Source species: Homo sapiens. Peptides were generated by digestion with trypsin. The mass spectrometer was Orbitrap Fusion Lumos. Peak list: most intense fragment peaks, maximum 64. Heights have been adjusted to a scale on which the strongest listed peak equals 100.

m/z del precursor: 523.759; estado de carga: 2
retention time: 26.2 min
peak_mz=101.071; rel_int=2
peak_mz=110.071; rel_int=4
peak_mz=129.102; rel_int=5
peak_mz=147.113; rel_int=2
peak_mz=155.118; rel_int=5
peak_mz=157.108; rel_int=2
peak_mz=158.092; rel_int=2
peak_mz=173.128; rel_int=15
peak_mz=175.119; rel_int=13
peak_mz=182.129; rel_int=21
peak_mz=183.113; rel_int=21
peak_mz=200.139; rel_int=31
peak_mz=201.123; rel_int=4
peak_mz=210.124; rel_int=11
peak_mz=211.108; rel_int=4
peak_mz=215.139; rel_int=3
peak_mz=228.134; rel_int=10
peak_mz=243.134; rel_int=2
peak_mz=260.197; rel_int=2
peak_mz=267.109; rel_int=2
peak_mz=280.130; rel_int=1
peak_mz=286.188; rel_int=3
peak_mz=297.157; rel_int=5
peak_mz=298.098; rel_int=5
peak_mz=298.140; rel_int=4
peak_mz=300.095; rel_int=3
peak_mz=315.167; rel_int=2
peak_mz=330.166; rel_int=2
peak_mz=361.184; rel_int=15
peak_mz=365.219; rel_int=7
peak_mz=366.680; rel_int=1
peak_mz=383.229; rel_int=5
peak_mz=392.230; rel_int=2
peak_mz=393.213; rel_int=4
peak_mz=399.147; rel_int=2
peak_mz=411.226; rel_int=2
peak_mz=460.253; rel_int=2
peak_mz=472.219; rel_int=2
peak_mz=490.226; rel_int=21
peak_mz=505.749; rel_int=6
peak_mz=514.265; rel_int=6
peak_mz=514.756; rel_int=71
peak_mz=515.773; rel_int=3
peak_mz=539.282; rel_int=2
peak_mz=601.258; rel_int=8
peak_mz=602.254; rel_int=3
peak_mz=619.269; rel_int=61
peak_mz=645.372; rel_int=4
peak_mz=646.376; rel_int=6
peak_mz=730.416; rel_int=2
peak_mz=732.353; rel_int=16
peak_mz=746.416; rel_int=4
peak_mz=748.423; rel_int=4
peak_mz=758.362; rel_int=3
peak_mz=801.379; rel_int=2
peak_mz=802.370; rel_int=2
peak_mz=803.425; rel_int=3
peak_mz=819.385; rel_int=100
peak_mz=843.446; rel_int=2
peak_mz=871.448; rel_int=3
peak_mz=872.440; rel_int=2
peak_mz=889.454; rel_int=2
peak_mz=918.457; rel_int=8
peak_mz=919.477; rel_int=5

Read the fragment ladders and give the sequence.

Precursor m/z 523.759, charge 2+, neutral mass 1045.503 Da.

y series from the C-terminal end, starting value H2O + H+ (19.018):
y1 175.119: +156.101 = R
y? 361.184: +186.065 = perhaps W, or A + D, or E + G (order unknown)
y? 490.226: +129.042 = E
y? 619.269: +129.043 = E
y? 732.353: +113.084 = L/I
y? 819.385: +87.032 = S
y? 918.457: +99.072 = V
From the final y ion to the full peptide (MH+): 128.05 = Q

b series, reading in from the N-terminus, initial value a proton (1.007):
b2 228.134: +227.127 = perhaps A + R, or L/I + N, or Q + V (order unknown)
b3 315.167: +87.033 = S

The steps fix QVSLEE<gap 186.065>R, where a mass stands for residues that they leave open. L is written for L/I.

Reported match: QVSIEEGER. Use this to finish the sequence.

- GE: calculated 186.064, observed 186.065
The whole peptide comes to 1045.504 Da, against 1045.503 measured.

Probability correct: 0.99
Explained peaks: y1 (175.119), y3 (361.184), y4 (490.226), y5 (619.269), y6 (732.353), y6^2 (366.680), y7 (819.385), y8 (918.457), b2 (228.134), b3 (315.167), y1-H2O (157.108), y1-NH3 (158.092), y4-H2O (472.219), y5-H2O (601.258), y7-H2O (801.379), b2-H2O (210.124), b2-NH3 (211.108), b3-H2O (297.157), b3-NH3 (298.140), b4-NH3 (411.226), b5-H2O (539.282), a1 (101.071), a2 (200.139), parent-H2O^2 (514.756), SI-CO internal (173.128), SI-H2O internal (183.113), SI internal (201.123), IE-CO internal (215.139), IE internal (243.134), SIE internal (330.166)